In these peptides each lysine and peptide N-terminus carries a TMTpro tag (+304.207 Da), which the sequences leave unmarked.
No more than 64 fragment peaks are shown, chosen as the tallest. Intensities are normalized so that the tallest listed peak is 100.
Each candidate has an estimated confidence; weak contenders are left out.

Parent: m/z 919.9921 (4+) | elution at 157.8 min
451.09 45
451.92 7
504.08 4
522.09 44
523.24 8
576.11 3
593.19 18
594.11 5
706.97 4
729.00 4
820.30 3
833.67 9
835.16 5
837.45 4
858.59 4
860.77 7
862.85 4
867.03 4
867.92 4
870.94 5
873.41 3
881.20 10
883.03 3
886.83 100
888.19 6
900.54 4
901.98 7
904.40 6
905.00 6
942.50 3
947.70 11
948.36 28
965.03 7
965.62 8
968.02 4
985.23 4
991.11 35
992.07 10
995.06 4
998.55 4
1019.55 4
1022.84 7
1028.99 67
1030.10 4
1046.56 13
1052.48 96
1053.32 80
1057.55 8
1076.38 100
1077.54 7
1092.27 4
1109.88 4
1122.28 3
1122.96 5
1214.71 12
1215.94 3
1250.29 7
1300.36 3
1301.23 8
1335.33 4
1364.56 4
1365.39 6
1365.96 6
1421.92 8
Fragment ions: {"451.09": "y1", "522.09": "y2", "948.36": "y6", "593.19": "y3", "1214.71": "b20++", "833.67": "y21+++", "523.24": "y2 isotope", "965.62": "b14++", "451.92": "y1 isotope", "594.11": "y3 isotope"}
ID: YALPNSEVM(diox)IHQPLGGAQGQATEIEIAAK
Certainty: 80%
Close rivals: n/a
Precursor neutral mass: 3675.939 Da

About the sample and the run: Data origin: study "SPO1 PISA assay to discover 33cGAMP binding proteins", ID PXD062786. Organism: Bacillus phage SPO1. The sample: material: phage-infected cell lysate; extract: soluble protein after heat treatment (PISA); multiplexed conditions: buffer control, 3′3′-cGAMP 200 µM, 3′3′-cGG 200 µM; heat gradient 48–58 °C. Enzymatic digestion was performed using trypsin. Peptides were fragmented with CID and the spectra were recorded on Orbitrap Eclipse. Expect fragment mass errors of up to 0.5 m/z.